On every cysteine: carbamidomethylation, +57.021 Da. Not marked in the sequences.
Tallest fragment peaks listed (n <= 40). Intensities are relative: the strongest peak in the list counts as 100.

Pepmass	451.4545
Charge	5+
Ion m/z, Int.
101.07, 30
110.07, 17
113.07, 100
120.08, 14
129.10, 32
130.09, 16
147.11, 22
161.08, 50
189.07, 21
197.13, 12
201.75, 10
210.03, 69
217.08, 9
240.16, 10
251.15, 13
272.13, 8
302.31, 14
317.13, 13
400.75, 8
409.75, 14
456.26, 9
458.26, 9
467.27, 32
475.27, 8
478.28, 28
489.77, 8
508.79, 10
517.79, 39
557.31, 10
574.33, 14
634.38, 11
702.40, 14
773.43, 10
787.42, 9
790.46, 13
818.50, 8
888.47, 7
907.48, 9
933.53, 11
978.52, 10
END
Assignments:
y1: 147.11
y4: 478.28
y5: 634.38
y7: 818.50
y7 2+: 409.75
y8: 933.53
y8 2+: 467.27
y9 2+: 517.79
y10 2+: 574.33
b2: 189.07
b3: 317.13
b8: 907.48
b9: 978.52
b9 2+: 489.77
y1-H2O: 129.10
y1-NH3: 130.09
y8-H2O 2+: 458.26
y9-H2O 2+: 508.79
a2: 161.08
TD internal: 217.08
LH internal: 251.15
DALR internal: 456.26
imm(Q): 101.07
imm(H): 110.07
Putative peptide: GMQLLHINAQLTDALRPPHK, secure, 99%
Monoisotopic mass: 2252.2212 Da
Matched intensity: 58%
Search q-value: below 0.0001
From protein: Gamma-interferon-inducible lysosomal thiol reductase (IFI30, A6QPN6)
Taxon: Bos taurus
Observed mass: 2252.236 Da
Stretches of unproven order: G1-M2, L4-N8, A14-L15, P17-H19

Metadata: The biological material was derived from Bos taurus. Conditions of this sample: material: in vitro matured oocytes (pool of 200). The protease here was trypsin. Instrument: Q Exactive.